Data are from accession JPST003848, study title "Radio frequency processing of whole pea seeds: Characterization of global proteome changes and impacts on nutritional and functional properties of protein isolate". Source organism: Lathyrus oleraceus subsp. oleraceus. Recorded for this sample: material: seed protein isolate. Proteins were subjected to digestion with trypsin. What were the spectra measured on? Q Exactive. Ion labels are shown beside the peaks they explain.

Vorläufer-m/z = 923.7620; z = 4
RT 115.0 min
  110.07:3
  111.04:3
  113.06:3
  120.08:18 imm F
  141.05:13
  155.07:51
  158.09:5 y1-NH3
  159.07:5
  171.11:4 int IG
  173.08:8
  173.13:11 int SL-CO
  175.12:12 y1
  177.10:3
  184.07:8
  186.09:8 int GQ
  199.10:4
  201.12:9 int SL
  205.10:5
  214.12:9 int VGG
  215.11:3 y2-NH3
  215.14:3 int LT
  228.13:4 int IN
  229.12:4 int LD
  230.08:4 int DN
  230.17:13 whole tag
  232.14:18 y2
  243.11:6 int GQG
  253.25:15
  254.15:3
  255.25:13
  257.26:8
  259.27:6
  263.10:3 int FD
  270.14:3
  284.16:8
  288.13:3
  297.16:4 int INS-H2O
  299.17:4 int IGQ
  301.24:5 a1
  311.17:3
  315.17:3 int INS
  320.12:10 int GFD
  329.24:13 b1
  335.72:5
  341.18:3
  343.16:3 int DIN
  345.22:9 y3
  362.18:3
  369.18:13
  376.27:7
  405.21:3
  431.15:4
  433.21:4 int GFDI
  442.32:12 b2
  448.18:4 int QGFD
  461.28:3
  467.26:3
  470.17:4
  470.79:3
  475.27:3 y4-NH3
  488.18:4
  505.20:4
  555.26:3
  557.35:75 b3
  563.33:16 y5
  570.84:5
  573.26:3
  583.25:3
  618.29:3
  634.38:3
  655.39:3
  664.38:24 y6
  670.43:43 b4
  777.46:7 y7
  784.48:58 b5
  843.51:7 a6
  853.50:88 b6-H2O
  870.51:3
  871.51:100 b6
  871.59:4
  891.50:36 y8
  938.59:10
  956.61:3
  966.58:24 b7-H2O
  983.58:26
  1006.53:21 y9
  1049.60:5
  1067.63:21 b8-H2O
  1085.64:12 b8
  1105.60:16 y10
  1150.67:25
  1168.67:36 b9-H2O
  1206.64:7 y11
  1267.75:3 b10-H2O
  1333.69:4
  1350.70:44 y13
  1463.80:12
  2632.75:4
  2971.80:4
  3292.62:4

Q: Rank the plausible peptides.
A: (+229.16)-VLDINSLTTVGGVIGQGFDILGSTVDNLTAFLGR (very strong, 99%)

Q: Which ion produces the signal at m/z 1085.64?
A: m/z: 1085.64 | Ion: b8 | Description: the first 8 residues (VLDINSLT), charge 1+

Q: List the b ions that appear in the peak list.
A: b1, b2, b3, b4, b5, b6 and b8.

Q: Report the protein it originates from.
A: Seed linoleate 9S-lipoxygenase-3 (LOX1.3, P09918, Pisum sativum), residues 26 to 59; it is shared, with other genes numbering 1.

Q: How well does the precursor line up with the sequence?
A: The theoretical m/z is 923.7582, which gives an error of +4.2 ppm.